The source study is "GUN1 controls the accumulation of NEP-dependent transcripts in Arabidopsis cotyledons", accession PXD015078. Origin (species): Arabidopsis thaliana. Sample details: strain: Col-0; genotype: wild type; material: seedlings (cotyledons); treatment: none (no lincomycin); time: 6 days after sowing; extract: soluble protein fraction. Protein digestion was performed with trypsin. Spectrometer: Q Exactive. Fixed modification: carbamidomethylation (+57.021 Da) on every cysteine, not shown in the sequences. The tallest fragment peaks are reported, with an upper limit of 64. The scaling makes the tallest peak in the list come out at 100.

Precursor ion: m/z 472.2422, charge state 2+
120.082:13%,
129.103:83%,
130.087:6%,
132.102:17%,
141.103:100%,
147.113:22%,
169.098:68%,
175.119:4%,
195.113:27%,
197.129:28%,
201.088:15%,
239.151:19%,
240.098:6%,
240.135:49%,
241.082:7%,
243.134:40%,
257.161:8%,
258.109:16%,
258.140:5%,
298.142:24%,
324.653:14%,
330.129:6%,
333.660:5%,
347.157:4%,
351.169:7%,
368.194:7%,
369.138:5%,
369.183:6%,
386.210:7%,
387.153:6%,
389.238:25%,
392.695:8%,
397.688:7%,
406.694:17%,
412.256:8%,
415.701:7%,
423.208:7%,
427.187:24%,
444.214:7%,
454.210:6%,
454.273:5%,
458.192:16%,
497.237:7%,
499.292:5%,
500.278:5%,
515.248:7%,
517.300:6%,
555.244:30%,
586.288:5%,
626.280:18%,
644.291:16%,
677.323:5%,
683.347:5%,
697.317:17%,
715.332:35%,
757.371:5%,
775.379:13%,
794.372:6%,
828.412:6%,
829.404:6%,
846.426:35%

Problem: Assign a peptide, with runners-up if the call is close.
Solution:
  PAEEQKEI (99%)

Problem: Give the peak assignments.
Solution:
| m/z | ion |
|---|---|
| 141.103 | a2 |
| 169.098 | b2 |
| 243.134 | y2-18 |
| 846.426 | y7 |
| 555.244 | b5 |
| 389.238 | y3 |
| 427.187 | b4 |
| 298.142 | b3 |
| 406.694 | b7^2 |
| 132.102 | y1 |
| 258.109 | internal EQ |
| 458.192 | internal AEEQ |
| 201.088 | internal AE |
| 775.379 | y6 |
| 257.161 | internal QK |
| 515.248 | internal EEQK |
| 397.688 | b7-18^2 |
| 387.153 | internal EEQ |
| 828.412 | y7-18 |
| 330.129 | internal AEE |
| 794.372 | b7-18 |
| 517.300 | y4 |
| 829.404 | y7-17 |
| 240.098 | internal EQ-18 |
| 683.347 | b6 |
| 757.371 | y6-18 |
| 333.660 | b6-17^2 |
| 499.292 | y4-18 |
| 500.278 | y4-17 |